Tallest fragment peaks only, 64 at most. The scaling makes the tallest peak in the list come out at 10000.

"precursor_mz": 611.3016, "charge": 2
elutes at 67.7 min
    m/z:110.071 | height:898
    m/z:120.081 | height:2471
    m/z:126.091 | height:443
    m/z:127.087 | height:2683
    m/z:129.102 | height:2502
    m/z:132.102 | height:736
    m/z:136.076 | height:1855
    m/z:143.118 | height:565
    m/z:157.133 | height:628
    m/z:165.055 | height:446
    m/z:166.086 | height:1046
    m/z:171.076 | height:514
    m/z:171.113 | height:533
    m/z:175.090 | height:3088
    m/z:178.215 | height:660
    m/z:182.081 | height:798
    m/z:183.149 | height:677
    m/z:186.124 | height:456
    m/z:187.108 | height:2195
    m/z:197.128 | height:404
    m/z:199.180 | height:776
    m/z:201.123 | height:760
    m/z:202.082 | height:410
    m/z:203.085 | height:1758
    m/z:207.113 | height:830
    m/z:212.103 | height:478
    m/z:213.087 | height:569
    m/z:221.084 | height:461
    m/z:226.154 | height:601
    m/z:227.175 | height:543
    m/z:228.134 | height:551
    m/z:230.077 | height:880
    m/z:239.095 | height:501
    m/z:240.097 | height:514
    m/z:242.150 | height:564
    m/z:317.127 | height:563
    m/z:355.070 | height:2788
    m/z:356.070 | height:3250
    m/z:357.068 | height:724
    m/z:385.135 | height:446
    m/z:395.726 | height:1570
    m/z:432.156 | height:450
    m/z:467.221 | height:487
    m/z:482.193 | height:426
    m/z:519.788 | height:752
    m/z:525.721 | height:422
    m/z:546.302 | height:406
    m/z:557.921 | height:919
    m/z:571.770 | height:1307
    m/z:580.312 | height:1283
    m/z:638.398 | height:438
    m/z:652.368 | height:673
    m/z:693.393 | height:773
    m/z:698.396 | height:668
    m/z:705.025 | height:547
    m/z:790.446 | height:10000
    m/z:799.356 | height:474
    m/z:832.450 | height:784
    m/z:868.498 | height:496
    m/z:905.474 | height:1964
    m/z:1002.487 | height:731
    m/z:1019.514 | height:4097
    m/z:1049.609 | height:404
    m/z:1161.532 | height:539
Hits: {"AMNDPLLERY": "very high, 99%"}
Mods: none
Mass error: +2.2 ppm
Backbone bonds with an ion: 7 of 9
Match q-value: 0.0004
From protein: ATP-dependent RNA helicase DHX15 (DHX15, O43143)
Residues: 245-254
Observed mass: 1220.589 Da
Order not fixed by the main ion series: A1-M2, E8-R9
Assignments: y1 at 182.081, y3 at 467.221, y4 at 580.312, y5 at 693.393, y6 at 790.446, y6^2 at 395.726, y7 at 905.474, y8 at 1019.514, b2 at 203.085, b3 at 317.127, b4 at 432.156, y8-17 at 1002.487, a2 at 175.090, LL-28 internal at 199.180, ND-28 internal at 202.082, DP internal at 213.087, LL internal at 227.175, ND internal at 230.077, imm(Y) at 136.076

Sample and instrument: Taxonomy: Homo sapiens. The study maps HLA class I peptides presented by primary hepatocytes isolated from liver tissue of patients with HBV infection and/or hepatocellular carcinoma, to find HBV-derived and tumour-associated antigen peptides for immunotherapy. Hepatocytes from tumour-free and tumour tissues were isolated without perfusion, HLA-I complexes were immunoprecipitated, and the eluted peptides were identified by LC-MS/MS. Sample details: extract: HLA-I bound peptides (immunoprecipitation). Measurement was carried out with no protease digestion. Instrument: Orbitrap Fusion Lumos, HCD.